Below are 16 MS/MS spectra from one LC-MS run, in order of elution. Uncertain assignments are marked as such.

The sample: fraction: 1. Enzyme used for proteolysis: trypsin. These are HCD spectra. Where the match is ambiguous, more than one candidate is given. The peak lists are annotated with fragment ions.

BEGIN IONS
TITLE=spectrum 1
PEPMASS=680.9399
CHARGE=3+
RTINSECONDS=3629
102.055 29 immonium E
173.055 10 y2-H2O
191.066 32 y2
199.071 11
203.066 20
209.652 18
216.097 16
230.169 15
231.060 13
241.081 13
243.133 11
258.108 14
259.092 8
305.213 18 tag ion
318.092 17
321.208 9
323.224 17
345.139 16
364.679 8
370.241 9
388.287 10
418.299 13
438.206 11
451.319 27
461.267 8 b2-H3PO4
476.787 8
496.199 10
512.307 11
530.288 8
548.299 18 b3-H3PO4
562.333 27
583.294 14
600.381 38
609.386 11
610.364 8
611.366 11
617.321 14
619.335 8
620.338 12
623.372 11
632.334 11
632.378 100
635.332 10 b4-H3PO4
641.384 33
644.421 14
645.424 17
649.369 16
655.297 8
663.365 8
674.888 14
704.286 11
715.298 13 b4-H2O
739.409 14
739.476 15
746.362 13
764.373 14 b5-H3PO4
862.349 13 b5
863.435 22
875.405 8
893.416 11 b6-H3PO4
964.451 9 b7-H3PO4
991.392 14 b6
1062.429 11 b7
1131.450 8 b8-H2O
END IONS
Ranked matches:
  [TMTpro]-SS[Phospho]SSEEASQELESDDG | 55%
  [TMTpro]-SSS[Phospho]SEEASQELESDDG | 15%
  [TMTpro]-S[Phospho]SSSEEASQELESDDG | 10%
  [TMTpro]-SSSS[Phospho]EEASQELESDDG | 5%
The peaks do not settle the modification site.

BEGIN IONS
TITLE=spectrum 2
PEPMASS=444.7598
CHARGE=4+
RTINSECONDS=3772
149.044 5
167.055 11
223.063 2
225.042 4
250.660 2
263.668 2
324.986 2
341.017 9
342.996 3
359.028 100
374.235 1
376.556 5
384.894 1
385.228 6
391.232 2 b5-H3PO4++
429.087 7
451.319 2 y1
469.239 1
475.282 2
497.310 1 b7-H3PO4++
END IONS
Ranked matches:
  [TMTpro]-S[Phospho]PGRPLVPHK[TMTpro] | 70%
  something else | 30%

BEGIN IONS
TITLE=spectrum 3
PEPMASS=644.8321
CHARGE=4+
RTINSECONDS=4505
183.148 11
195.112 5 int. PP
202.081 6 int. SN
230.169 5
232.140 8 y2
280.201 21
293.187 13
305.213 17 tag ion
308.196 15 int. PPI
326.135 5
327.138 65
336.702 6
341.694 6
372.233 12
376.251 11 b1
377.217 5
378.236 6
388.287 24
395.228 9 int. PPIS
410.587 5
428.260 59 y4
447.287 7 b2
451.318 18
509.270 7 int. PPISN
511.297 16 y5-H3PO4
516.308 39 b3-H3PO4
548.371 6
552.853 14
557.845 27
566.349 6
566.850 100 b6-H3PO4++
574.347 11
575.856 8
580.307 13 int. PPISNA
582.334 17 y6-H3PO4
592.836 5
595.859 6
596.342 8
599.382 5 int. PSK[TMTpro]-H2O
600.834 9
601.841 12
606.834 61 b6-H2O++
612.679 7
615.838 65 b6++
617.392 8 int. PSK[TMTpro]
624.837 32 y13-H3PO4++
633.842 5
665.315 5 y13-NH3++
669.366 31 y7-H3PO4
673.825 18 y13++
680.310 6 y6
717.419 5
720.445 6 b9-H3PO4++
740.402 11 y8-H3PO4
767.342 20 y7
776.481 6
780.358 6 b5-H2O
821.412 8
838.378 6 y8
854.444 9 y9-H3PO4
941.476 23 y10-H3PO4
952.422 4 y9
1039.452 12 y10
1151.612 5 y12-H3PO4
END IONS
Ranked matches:
  [TMTpro]-AAS[Phospho]PSK[TMTpro]PPISNASAT[Phospho]PVGR | 99%
Modifications: a TMTpro tag on the N-terminus, phosphorylation on S3, a TMTpro tag on K6 and phosphorylation on T15
Monoisotopic mass: 2575.3058 Da
Error: -2.5 ppm

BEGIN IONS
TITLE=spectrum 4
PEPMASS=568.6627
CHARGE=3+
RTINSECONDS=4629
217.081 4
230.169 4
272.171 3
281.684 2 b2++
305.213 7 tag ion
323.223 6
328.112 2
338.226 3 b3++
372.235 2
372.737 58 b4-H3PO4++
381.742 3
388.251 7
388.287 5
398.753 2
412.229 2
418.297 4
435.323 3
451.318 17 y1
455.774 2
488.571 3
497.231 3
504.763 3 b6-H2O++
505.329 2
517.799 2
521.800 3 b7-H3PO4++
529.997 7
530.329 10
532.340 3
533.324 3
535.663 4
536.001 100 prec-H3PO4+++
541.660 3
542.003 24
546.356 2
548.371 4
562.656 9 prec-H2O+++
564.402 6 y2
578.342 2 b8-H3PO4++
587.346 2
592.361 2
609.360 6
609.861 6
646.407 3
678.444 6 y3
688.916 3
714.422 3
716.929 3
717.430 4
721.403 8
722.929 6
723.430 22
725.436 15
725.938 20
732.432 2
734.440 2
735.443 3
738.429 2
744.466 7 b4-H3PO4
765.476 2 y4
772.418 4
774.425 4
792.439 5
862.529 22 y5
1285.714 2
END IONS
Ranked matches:
  [TMTpro]-RTLS[Phospho]PSNLK[TMTpro] | 99%
Modifications: a TMTpro tag on the N-terminus, phosphorylation on S4 and a TMTpro tag on K9
Monoisotopic mass: 1702.9628 Da
Error: +2.0 ppm

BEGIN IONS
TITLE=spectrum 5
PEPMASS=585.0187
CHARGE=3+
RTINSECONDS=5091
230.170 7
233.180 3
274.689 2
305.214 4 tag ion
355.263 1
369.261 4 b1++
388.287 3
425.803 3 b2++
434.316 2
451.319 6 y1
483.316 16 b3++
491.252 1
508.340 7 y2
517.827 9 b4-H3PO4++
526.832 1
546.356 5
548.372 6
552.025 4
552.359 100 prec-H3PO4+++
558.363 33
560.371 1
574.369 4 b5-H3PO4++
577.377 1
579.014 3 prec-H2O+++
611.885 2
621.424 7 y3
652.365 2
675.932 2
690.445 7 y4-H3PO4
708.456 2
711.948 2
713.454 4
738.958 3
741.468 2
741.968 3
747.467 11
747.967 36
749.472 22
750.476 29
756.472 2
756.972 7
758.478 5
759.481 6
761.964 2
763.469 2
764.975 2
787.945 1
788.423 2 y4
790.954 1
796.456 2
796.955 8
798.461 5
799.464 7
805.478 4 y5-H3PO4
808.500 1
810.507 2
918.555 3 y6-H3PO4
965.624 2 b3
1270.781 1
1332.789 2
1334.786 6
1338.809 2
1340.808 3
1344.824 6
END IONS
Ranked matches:
  [TMTpro]-K[TMTpro]LDS[Phospho]LGK[TMTpro] | 99%
Modifications: a TMTpro tag on the N-terminus, a TMTpro tag on K1, phosphorylation on S4 and a TMTpro tag on K7
Monoisotopic mass: 1752.0368 Da
Error: -1.5 ppm

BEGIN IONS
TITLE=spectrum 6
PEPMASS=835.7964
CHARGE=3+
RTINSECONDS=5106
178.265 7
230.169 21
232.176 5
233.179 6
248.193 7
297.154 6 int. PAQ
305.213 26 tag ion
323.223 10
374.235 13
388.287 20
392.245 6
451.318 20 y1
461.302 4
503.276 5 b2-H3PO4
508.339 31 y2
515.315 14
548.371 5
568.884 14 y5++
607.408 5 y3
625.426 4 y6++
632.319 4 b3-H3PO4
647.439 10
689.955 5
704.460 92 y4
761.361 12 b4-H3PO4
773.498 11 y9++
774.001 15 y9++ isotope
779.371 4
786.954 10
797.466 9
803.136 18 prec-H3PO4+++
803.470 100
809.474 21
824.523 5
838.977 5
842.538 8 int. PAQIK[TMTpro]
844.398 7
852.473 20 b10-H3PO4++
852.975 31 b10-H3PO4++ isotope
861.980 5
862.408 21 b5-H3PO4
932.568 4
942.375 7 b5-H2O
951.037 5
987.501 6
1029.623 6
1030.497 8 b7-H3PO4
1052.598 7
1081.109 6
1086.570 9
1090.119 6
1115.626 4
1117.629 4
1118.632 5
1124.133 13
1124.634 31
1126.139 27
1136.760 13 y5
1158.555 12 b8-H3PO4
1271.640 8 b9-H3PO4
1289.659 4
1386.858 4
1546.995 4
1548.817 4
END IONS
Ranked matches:
  [TMTpro]-S[Phospho]EEETPAQIK[TMTpro]PVGK[TMTpro] | 95%
Modifications: a TMTpro tag on the N-terminus, phosphorylation on S1, a TMTpro tag on K10 and a TMTpro tag on K14
Monoisotopic mass: 2504.3709 Da
Error: -1.4 ppm

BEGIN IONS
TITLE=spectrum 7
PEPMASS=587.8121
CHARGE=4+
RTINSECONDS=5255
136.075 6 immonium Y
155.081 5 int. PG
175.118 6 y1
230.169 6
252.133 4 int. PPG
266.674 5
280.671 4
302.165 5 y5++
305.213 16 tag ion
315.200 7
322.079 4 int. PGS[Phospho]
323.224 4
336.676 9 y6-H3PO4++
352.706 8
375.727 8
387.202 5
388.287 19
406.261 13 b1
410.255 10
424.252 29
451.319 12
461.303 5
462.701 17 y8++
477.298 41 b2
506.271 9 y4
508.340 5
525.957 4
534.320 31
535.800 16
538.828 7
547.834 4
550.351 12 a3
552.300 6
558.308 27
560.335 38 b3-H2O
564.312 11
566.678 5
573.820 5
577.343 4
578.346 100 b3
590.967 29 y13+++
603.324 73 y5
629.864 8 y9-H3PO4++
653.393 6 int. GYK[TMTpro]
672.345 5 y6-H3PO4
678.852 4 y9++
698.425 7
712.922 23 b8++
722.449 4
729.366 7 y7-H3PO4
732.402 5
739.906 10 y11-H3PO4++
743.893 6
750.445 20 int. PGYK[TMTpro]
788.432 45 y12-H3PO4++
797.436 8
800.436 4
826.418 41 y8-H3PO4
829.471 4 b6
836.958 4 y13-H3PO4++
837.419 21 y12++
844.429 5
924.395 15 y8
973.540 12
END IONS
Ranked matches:
  [TMTpro]-TATPPGYK[TMTpro]PGS[Phospho]PPSFR | 99%
Modifications: a TMTpro tag on the N-terminus, a TMTpro tag on K8 and phosphorylation on S11
Monoisotopic mass: 2347.2223 Da
Error: -1.3 ppm

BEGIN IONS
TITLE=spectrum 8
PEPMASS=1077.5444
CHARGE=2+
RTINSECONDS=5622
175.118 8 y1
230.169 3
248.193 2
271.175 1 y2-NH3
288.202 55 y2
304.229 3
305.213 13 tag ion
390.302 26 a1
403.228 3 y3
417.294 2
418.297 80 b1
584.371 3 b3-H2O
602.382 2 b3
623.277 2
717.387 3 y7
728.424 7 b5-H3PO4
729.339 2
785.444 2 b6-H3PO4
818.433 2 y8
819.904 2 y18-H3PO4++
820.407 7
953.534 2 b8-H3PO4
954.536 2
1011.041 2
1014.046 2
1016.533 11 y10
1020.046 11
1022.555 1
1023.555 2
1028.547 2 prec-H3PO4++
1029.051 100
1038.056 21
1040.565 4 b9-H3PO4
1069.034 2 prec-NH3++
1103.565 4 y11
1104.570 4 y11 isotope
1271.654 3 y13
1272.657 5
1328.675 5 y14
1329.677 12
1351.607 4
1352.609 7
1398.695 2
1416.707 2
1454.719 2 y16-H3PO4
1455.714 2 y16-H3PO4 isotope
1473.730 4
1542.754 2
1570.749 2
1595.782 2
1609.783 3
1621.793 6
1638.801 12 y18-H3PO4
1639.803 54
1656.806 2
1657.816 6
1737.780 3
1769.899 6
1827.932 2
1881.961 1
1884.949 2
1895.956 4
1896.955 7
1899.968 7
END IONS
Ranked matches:
  [TMTpro]-LPSGS[Phospho]GPASPTTGSAVDIR | 90%
  [TMTpro]-LPS[Phospho]GSGPASPTTGSAVDIR | 10%
The peaks do not settle the modification site.
Modifications: a TMTpro tag on the N-terminus and phosphorylation on S5
Monoisotopic mass: 2153.0690 Da
Error: +2.4 ppm

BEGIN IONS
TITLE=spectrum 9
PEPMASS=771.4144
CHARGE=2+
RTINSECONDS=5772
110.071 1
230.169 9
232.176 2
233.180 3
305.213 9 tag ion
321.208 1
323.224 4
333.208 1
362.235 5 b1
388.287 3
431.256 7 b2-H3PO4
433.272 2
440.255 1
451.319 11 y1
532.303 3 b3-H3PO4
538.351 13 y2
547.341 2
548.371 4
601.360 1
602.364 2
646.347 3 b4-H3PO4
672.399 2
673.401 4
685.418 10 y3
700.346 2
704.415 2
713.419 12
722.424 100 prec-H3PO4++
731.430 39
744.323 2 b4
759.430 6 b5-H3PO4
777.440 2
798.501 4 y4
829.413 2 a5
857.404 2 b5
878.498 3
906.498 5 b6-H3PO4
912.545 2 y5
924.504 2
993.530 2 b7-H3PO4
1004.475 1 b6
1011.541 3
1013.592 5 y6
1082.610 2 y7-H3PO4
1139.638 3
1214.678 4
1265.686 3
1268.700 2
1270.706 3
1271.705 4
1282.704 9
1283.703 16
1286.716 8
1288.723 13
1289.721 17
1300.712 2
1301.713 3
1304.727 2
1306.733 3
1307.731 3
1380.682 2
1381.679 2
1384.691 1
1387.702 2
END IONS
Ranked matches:
  [TMTpro]-GS[Phospho]TNLFSK[TMTpro] | 99%
Modifications: a TMTpro tag on the N-terminus, phosphorylation on S2 and a TMTpro tag on K8
Monoisotopic mass: 1540.8148 Da
Error: -0.3 ppm

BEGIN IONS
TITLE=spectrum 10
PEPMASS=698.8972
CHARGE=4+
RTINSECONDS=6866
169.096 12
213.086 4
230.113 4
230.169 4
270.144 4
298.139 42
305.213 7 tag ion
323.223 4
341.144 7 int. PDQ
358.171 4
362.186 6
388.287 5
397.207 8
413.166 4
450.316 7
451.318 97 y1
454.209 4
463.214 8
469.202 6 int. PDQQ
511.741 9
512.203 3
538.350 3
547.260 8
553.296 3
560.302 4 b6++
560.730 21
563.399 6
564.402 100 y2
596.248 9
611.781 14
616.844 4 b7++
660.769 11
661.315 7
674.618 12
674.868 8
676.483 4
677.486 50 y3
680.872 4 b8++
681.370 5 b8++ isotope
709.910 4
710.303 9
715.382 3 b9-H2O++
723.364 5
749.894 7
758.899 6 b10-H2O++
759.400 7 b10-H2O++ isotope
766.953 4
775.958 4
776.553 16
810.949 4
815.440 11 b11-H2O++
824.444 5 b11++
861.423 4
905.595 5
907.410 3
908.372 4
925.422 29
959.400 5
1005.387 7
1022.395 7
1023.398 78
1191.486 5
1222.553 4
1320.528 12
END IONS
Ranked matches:
  [TMTpro]-RQS[Phospho]HLLLQSSLPDQQLLK[TMTpro] | 25%
  [TMTpro]-RQS[Phospho]HLLLQSSIPDQQLLK[TMTpro] | 25%
  something else | 50%
These differ only by I and L, which have the same mass.

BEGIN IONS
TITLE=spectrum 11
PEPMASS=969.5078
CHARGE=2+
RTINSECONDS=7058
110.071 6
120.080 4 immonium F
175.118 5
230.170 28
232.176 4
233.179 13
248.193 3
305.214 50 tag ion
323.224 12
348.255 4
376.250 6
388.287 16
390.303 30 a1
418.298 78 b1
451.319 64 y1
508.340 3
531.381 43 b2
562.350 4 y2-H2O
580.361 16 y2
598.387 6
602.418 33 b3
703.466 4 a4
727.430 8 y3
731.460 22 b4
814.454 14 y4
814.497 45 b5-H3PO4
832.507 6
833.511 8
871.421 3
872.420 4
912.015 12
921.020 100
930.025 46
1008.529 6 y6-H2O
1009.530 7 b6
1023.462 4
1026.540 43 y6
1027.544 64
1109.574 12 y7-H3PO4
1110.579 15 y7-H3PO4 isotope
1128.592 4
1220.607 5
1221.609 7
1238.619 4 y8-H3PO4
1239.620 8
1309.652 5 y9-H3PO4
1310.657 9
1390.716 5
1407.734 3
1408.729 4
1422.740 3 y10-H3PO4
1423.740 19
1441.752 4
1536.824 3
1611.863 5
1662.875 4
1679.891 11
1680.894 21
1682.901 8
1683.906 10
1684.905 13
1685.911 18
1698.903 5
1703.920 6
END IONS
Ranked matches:
  [TMTpro]-ILAET[Phospho]PDSFEK[TMTpro] | 99%
Modifications: a TMTpro tag on the N-terminus, phosphorylation on T5 and a TMTpro tag on K11
Monoisotopic mass: 1937.0044 Da
Error: -1.7 ppm

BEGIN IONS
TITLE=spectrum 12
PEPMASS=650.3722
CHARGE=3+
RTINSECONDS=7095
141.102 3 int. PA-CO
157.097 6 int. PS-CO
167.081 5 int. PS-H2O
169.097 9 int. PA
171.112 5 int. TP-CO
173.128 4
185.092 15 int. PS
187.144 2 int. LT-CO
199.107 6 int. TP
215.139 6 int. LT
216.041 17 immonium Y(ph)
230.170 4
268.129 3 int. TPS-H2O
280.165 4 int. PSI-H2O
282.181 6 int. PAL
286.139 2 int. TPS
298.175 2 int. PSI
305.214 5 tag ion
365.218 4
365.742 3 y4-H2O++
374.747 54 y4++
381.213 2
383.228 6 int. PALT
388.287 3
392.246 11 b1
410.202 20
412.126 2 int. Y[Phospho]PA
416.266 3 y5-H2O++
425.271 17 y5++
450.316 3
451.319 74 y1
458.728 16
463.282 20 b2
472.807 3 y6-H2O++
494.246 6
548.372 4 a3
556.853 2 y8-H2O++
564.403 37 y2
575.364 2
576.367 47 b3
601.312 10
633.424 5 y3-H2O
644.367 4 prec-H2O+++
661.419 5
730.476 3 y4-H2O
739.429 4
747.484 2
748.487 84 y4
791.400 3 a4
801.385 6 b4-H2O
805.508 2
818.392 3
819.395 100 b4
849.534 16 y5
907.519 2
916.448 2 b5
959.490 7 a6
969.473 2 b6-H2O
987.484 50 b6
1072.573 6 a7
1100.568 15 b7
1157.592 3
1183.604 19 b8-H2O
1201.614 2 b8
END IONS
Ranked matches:
  [TMTpro]-SALY[Phospho]PALTPSIK[TMTpro] | 99%
Modifications: a TMTpro tag on the N-terminus, phosphorylation on Y4 and a TMTpro tag on K12
Monoisotopic mass: 1948.0932 Da
Error: +0.8 ppm

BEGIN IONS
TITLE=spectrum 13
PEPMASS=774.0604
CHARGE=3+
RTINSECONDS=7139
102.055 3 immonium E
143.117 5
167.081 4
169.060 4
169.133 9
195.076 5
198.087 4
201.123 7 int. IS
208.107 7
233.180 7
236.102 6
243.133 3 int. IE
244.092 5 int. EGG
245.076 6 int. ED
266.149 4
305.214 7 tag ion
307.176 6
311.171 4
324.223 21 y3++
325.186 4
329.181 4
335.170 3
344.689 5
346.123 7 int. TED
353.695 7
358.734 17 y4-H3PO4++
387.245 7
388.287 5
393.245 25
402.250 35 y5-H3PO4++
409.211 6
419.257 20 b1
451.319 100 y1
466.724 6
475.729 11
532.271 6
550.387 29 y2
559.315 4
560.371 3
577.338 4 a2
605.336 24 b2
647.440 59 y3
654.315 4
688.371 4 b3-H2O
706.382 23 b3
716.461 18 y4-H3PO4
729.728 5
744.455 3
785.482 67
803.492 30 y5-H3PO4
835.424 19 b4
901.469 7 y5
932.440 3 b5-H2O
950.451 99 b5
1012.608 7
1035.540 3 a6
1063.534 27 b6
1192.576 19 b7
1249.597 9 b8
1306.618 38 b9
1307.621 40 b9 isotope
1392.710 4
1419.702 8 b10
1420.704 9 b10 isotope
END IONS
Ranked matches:
  [TMTpro]-NWTEDIEGGISS[Phospho]PVK[TMTpro] | 99%
Modifications: a TMTpro tag on the N-terminus, phosphorylation on S12 and a TMTpro tag on K15
Monoisotopic mass: 2319.1645 Da
Error: -2.2 ppm

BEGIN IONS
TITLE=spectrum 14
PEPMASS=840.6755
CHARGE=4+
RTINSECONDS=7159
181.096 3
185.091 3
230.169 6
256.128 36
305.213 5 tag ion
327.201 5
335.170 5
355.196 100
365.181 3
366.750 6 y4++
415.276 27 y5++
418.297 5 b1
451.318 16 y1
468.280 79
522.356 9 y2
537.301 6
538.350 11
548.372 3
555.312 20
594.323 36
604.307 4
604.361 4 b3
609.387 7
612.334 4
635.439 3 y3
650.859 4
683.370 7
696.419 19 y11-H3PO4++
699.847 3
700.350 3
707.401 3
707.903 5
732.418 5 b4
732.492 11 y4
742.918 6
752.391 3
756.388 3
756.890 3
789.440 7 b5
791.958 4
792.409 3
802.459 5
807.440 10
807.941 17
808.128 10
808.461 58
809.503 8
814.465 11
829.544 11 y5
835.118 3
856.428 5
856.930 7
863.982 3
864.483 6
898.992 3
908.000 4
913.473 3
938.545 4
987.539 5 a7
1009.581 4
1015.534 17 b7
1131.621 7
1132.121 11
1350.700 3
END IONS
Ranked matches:
  [TMTpro]-LGEQGPEPGPT[Phospho]PPQTPT[Phospho]PPSTPPLAK[TMTpro] | 25%
  [TMTpro]-LGEQGPEPGPTPPQT[Phospho]PT[Phospho]PPSTPPLAK[TMTpro] | 20%
  [TMTpro]-LGEQGPEPGPT[Phospho]PPQTPTPPST[Phospho]PPLAK[TMTpro] | 15%
  [TMTpro]-LGEQGPEPGPTPPQT[Phospho]PTPPST[Phospho]PPLAK[TMTpro] | 10%
  something else | 30%
The peaks do not settle the modification site.

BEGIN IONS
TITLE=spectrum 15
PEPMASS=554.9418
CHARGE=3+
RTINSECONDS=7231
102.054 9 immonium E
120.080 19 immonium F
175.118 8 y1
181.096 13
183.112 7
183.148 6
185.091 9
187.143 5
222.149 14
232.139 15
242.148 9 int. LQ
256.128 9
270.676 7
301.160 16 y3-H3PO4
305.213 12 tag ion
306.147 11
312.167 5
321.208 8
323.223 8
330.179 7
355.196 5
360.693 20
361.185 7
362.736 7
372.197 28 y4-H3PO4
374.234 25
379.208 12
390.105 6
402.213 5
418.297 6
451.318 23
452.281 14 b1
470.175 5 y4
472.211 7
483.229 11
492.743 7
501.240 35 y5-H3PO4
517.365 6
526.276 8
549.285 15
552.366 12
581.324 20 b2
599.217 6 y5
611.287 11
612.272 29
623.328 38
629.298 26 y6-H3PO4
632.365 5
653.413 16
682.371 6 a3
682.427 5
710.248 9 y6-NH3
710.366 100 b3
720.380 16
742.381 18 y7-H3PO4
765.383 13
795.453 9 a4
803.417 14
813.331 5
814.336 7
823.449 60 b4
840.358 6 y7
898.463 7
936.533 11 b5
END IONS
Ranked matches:
  [TMTpro]-FEEILQEAGS[Phospho]R | 98%
Modifications: a TMTpro tag on the N-terminus and phosphorylation on S10
Monoisotopic mass: 1661.7987 Da
Error: +3.0 ppm

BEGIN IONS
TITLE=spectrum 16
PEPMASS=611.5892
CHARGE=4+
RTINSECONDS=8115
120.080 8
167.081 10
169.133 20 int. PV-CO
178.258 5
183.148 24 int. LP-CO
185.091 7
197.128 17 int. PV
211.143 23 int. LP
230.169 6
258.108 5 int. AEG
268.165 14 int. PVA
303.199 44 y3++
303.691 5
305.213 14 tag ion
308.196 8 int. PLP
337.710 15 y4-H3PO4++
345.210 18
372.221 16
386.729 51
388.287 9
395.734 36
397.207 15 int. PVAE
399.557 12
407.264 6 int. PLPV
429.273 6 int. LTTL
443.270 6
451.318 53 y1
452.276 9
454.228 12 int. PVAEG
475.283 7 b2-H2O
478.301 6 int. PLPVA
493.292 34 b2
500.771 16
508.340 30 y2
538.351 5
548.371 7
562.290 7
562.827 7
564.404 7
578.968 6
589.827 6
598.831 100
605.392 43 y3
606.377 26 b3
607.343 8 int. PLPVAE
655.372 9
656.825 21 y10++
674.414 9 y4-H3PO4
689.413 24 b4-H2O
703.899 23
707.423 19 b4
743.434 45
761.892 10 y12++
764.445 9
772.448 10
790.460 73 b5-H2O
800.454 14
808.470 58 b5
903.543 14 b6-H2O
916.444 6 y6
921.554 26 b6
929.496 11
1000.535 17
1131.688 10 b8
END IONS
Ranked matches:
  [TMTpro]-STLTTLPLPVAEGSS[Phospho]PGK[TMTpro] | 98%
Modifications: a TMTpro tag on the N-terminus, phosphorylation on S15 and a TMTpro tag on K18
Monoisotopic mass: 2442.3268 Da
Error: +0.4 ppm